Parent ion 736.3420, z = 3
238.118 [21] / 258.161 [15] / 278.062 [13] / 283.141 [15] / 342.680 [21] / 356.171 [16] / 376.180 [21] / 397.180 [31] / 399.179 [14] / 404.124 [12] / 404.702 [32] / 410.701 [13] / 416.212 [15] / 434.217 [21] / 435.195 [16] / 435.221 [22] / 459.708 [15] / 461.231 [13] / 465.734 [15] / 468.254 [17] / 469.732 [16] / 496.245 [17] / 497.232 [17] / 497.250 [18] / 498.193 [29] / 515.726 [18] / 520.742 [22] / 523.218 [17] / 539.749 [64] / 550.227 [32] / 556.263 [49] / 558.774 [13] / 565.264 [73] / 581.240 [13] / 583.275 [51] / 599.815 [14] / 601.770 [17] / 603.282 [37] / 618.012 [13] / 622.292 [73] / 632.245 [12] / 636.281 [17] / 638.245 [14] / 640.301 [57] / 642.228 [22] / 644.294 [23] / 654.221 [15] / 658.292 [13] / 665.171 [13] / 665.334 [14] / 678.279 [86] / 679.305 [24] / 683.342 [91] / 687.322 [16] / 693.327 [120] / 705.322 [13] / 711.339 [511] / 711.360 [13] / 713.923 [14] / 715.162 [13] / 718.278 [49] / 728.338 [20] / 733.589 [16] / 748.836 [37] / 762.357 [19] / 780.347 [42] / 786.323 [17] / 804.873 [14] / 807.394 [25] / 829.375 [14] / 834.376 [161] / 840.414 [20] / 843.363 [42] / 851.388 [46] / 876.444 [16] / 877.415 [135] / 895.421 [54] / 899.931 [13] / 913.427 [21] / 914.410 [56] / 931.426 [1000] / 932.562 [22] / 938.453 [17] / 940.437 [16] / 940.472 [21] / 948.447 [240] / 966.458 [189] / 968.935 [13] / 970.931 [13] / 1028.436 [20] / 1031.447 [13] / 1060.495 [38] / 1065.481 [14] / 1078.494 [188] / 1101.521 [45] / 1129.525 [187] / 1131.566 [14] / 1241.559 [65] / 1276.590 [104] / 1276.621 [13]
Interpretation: SHTAVSGAPSAYFPVGQDC[Carbamidomethyl]QK (prob. 0.99)
Chemical formula: C95H143N27O32S
Monoisotopic mass: 2206.0113 Da
Error: -3.2 ppm
Matched intensity: 78%
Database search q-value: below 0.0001
Protein match: Uncharacterized protein LOC113057291 (LOC113057291, A0A6P6LAH0)
Residues: 161-181
Precursor neutral mass: 2206.004 Da
Ion assignments: y(8) = 931.426 | b(8) = 711.339 | b(11)-18 = 948.447 | b(11) = 966.458 | y(9) = 1078.494 | b(12) = 1129.525 | y(7) = 834.376 | b(10)-18 = 877.415 | b(8)-18 = 693.327 | b(13) = 1276.590 | a(8) = 683.342 | y(5) = 678.279 | b(12)(2+) = 565.264 | b(7)-18 = 622.292 | y(10) = 1241.559 | y(9)(2+) = 539.749 | b(7) = 640.301 | y(8)-17 = 914.410 | b(10) = 895.421 | b(6) = 583.275 | y(6)-17 = 718.278 | b(12)-18(2+) = 556.263 | a(12) = 1101.521 | y(20)(2+) = 1060.495 | y(13)(2+) = 748.836 | y(4) = 550.227 | b(9)(2+) = 404.702 | b(4) = 397.180 | y(8)-18 = 913.427 | a(5) = 468.254 | b(5) = 496.245 | int PVGQD = 497.232 | y(3) = 435.195 | b(14)(2+) = 687.322 | b(8)(2+) = 356.171 | b(6)-18(2+) = 283.141 | int QDC[Carbamidomethyl] = 404.124

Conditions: Protease: trypsin. The instrument in this experiment was timsTOF Pro.